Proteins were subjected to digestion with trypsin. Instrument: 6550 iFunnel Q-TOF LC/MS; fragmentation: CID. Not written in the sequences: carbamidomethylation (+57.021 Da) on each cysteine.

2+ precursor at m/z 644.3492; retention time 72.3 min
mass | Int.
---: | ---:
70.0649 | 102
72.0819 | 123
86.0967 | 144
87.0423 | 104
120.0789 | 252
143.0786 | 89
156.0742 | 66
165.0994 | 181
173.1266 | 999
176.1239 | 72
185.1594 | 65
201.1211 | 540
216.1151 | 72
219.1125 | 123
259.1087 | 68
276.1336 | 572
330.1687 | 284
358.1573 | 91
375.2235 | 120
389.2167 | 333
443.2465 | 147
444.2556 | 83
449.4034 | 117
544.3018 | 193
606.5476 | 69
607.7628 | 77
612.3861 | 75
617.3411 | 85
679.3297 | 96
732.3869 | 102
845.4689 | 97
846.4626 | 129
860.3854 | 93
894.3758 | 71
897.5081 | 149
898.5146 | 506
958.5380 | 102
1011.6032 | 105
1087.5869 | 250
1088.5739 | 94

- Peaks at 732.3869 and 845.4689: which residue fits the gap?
  The gap amounts to 113.0820; the matching residue is leucine or isoleucine (L/I) at residue mass 113.0841.

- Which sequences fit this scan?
  TVEILDELVEK, 0.90

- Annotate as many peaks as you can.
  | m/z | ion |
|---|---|
| 72.0819 | V immonium |
| 86.0967 | L/I immonium |
| 173.1266 | a2 |
| 201.1211 | b2 |
| 330.1687 | b3 |
| 375.2235 | y3 |
| 443.2465 | b4 |
| 544.3018 | y9++ |
| 617.3411 | y5 |
| 732.3869 | y6 |
| 845.4689 | y7 |
| 958.5380 | y8 |
| 1087.5869 | y9 |

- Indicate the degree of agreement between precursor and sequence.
  Calculated m/z: 644.3558; error: -10.2 ppm.

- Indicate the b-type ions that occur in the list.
  b2, b3 and b4.

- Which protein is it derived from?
  CCT-theta (L484_025149, W9RAQ1, Morus notabilis), residues 134 to 144.